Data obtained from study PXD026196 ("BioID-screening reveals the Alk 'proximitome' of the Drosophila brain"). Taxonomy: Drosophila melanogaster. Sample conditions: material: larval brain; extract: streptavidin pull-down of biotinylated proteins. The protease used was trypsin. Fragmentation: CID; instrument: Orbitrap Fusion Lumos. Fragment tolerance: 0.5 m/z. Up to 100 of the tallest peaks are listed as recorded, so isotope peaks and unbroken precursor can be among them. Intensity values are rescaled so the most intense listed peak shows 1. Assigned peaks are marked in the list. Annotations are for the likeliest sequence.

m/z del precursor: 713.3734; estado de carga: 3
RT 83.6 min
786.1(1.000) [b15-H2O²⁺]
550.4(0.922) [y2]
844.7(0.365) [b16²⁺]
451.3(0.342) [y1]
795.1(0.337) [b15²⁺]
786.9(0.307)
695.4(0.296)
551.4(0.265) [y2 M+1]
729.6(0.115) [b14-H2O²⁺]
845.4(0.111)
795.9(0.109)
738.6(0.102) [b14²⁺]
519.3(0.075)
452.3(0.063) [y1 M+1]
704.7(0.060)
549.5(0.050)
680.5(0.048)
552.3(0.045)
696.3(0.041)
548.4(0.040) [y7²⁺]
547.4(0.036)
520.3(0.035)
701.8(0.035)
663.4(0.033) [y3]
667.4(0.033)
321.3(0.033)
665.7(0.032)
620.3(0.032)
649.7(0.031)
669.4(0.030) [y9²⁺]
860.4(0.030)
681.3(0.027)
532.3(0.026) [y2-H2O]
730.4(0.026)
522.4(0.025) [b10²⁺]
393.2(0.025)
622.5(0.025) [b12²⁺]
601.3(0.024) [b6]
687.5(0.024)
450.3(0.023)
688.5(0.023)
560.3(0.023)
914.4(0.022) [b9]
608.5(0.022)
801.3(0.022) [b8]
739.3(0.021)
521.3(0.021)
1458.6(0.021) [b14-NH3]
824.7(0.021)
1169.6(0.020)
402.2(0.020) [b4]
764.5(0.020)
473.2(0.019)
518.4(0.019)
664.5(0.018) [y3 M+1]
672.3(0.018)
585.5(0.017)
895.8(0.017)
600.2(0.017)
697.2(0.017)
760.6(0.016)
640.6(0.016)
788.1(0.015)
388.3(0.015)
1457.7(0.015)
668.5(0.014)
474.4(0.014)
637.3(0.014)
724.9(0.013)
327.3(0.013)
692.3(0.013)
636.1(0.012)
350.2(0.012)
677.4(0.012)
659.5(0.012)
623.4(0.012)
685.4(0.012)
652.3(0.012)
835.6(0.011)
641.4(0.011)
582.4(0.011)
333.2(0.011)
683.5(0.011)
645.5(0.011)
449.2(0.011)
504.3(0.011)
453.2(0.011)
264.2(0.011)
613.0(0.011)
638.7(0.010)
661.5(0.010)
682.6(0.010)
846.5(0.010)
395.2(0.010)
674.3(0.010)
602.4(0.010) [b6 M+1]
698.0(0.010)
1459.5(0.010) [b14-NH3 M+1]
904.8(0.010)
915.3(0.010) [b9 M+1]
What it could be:
1. SNEAAQAEIEEAMTIVK[TMTpro] [0.99]
Calculated monoisotopic mass: 2137.0897 Da | Precursor mass error: +4.0 ppm | Share of listed intensity explained: 63% | Bonds covered: 9 of 16 | Order taken from the database: S1-A4, A5-Q6, A7-E8, E11-A12, M13-T14